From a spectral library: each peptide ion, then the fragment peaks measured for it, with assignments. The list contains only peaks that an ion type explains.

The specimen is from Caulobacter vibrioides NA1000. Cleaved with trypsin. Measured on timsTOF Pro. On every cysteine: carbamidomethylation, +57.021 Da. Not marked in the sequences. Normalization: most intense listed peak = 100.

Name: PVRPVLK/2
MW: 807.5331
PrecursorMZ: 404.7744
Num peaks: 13
243.167 7 y2-NH3
275.177 6 b5++
336.207 6 b3-NH3
353.229 13 b3
433.262 8 b4-NH3
450.285 5 b4
456.320 6 y4
549.352 100 b5
612.418 12 y5
634.441 67 a6
662.437 33 b6
711.489 38 y6
808.539 22 p
P(correct): 99%

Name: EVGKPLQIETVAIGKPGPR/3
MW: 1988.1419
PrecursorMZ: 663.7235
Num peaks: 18
339.201 11 internal PLQ
426.245 48 y4
452.287 9 internal PLQI
554.338 10 y5
611.365 100 y6
624.364 11 b6
724.446 47 y7
752.439 12 b7
795.484 38 y8
847.500 16 b8-H2O
881.027 8 y17++
894.559 30 y9
995.601 30 y10
1077.590 34 b10-H2O
1095.607 26 b10
1124.629 12 y11
1365.799 11 y13
1575.919 94 y15
P(correct): 99%

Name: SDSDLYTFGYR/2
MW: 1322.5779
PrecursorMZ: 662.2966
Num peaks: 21
290.098 5 b3
300.081 5 internal DSD-H2O
316.148 11 internal SDL
318.090 13 internal DSD
321.156 3 y2-NH3
338.185 3 y2
387.113 14 b4-H2O
395.203 22 y3
405.124 40 b4
500.198 9 b5-H2O
518.207 17 b5
542.271 30 y4
643.319 100 y5
653.280 8 a6
681.265 7 b6
789.358 3 y6-NH3
806.384 68 y6
919.465 27 y7
1034.491 16 y8
1103.522 3 y9-H2O
1121.526 7 y9
P(correct): 99%